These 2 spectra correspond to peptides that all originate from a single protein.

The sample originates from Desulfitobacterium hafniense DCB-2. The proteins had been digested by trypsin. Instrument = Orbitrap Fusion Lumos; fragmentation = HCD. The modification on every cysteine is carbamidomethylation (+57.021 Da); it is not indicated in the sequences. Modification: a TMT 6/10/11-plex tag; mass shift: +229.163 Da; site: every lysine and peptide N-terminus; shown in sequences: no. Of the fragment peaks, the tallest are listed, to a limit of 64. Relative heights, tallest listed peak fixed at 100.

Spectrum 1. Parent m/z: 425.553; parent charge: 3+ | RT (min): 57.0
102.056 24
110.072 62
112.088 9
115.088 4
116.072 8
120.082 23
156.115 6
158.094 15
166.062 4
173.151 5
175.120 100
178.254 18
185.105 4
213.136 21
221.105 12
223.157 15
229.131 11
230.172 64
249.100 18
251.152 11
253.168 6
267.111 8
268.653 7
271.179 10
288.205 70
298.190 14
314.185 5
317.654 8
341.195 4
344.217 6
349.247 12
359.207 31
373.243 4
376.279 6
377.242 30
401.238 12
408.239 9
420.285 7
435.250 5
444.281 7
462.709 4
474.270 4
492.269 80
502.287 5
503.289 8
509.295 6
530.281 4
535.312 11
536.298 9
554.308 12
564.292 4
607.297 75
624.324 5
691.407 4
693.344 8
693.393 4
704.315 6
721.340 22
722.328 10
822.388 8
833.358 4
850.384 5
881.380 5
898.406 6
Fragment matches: y1+ = 175.120; y2+ = 288.205; y3++ = 213.136; y4+ = 554.308; y7+ = 898.406; b1+ = 377.242; b2+ = 492.269; b3+ = 607.297; b4+ = 721.340; b5+ = 850.384; y1-NH3+ = 158.094; y2-NH3+ = 271.179; y3-NH3+ = 408.239; y4-H2O+ = 536.298; y4-H2O++ = 268.653; y7-NH3+ = 881.380; b4-NH3+ = 704.315; b5-NH3+ = 833.358; a1+ = 349.247; a4+ = 693.344; a5+ = 822.388; HI-CO internal = 223.157; EH-H2O internal = 249.100; HI internal = 251.152; EH internal = 267.111; imm. E = 102.056; imm. H = 110.072; imm. R-NH3 = 112.088; imm. F = 120.082; intact tag = 230.172
Sequence: FDDNEHIR (0.99)

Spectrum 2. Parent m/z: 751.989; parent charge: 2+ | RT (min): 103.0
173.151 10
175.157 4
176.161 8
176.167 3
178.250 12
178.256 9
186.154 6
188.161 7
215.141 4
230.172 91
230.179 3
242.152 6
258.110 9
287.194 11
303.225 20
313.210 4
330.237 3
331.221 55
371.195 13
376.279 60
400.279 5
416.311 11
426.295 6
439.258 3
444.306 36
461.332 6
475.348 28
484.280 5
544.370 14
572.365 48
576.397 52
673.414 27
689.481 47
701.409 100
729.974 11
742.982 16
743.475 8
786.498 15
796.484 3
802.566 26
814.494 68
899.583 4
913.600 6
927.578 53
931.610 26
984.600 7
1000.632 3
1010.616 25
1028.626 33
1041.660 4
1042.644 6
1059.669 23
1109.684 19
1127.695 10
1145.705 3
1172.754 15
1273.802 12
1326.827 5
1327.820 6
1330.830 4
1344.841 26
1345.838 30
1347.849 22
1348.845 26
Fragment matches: y1+ = 376.279; y2+ = 475.348; y3+ = 576.397; y4+ = 689.481; y5+ = 802.566; y6+ = 931.610; y7+ = 1059.669; y8+ = 1172.754; b1+ = 331.221; b2+ = 444.306; b3+ = 572.365; b4+ = 701.409; b5+ = 814.494; b6+ = 927.578; b7+ = 1028.626; b8+ = 1127.695; y6-H2O+ = 913.600; y7-H2O+ = 1041.660; y7-NH3+ = 1042.644; b2-H2O+ = 426.295; b5-H2O+ = 796.484; b7-H2O+ = 1010.616; b8-H2O+ = 1109.684; a1+ = 303.225; a2+ = 416.311; a3+ = 544.370; a4+ = 673.414; a5+ = 786.498; a6+ = 899.583; a7+ = 1000.632; precursor-H2O++ = 742.982; precursor-NH3++ = 743.475; LT internal = 215.141; LQ internal = 242.152; QE internal = 258.110; LQE internal = 371.195; LQEI internal = 484.280; intact tag = 230.172
Sequence: TLQEILTVK (0.99)

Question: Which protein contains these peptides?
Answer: DNA-directed RNA polymerase subunit beta (rpoB, B8G1V8).

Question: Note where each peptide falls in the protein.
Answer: FDDNEHIR (209-216), TLQEILTVK (993-1001).

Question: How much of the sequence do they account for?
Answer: The peptides include 17 of the 1115 residues of the protein (2%).